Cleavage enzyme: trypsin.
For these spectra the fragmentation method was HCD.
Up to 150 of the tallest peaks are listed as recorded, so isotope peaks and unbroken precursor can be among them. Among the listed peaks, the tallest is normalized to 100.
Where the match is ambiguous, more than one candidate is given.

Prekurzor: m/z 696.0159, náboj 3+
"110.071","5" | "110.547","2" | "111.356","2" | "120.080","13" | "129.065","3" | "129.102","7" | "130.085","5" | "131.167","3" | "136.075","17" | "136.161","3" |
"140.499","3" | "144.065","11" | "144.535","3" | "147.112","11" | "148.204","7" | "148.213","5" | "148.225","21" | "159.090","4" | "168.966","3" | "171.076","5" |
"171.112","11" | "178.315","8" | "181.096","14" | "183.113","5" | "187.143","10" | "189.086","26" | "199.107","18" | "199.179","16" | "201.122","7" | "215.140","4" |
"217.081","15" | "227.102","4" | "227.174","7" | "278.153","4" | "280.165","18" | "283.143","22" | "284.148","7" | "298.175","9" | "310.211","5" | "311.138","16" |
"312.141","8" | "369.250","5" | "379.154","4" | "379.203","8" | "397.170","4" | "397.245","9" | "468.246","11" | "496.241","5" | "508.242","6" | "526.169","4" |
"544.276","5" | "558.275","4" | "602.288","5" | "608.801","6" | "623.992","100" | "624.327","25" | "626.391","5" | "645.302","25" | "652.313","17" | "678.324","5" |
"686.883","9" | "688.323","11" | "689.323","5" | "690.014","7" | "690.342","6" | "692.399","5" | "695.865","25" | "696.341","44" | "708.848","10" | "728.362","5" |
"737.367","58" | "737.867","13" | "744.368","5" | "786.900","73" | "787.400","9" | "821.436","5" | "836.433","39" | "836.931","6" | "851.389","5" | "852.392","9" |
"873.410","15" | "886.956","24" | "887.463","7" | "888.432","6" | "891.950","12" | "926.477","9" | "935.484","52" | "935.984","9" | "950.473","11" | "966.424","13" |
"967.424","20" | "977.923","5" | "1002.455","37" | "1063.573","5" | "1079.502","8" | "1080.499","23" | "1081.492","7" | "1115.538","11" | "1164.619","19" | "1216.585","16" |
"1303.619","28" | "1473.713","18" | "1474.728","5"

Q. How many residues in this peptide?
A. Number of residues: 19.

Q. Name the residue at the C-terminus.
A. K, lysine.

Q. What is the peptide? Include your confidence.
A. DTPTVVGLSTLEEVHETMK
Match confidence: very high

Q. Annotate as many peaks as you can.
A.
110.07  immonium H
129.10  y1-H2O
130.09  y1-NH3
147.11  y1
171.11  internal GL
181.10  y3-H2O++
183.11  internal TV-H2O
187.14  internal TL-CO
189.09  a2
199.11  internal TP
201.12  internal TV
215.14  internal TL
217.08  b2
278.15  y2
280.17  internal PTV-H2O
298.18  internal PTV
369.25  internal VVGL
379.20  y3
397.17  b4-H2O
397.25  internal PTVV
496.24  b5-H2O
508.24  y4
558.28  y9++
608.80  y10++
623.99  y17+++
624.33  y17+++ isotope
645.30  y5
652.31  y11++
690.01  precursor-H2O+++
708.85  y12++
728.36  y13-H2O++
737.37  y13++
737.87  y13++ isotope
744.37  y6
786.90  y14++
787.40  y14++ isotope
836.43  y15++
836.93  y15++ isotope
873.41  y7
886.96  y16++
887.46  y16++ isotope
926.48  y17-H2O++
935.48  y17++
935.98  y17++ isotope
1002.46  y8
1115.54  y9
1216.59  y10
1303.62  y11
1473.71  y13
1474.73  y13 isotope